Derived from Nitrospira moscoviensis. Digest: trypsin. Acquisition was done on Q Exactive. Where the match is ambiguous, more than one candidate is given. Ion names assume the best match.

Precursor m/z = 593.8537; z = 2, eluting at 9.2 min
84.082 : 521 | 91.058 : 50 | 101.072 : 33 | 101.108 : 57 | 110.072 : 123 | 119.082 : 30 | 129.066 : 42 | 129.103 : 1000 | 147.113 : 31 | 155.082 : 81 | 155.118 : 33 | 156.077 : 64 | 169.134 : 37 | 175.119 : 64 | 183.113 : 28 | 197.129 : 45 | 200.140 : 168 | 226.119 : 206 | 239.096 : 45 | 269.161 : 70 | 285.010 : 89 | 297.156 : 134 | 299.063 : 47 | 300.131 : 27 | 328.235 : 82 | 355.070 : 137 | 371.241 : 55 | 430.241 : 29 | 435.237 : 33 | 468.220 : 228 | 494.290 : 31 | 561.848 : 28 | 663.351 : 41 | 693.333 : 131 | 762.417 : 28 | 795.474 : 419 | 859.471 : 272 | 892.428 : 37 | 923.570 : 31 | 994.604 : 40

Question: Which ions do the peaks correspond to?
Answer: 175.119 y1 +R | 435.237 y3 +M(ox)I | 663.351 y5 +ID | 762.417 y6 +V | 859.471 y7 +P | 430.241 y7 2+ | 494.290 y8 2+ +K | 200.140 b2 +KA | 328.235 b3 +K | 371.241 y3-CH4SO | 795.474 y7-CH4SO | 923.570 y8-CH4SO | 994.604 y9-CH4SO | 183.113 b2-NH3 | 101.108 a1 | 84.082 K-NH3 immonium

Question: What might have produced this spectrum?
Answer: KAKPVIDM(ox)IR - 99%
Probable co-eluting peptide: AGAPGAAPQPAGSH [z=2] - 129.066 b2 | 156.077 y1 | 297.156 b4 | 300.131 y3 | 468.220 y5 | 693.333 y7 | 892.428 y10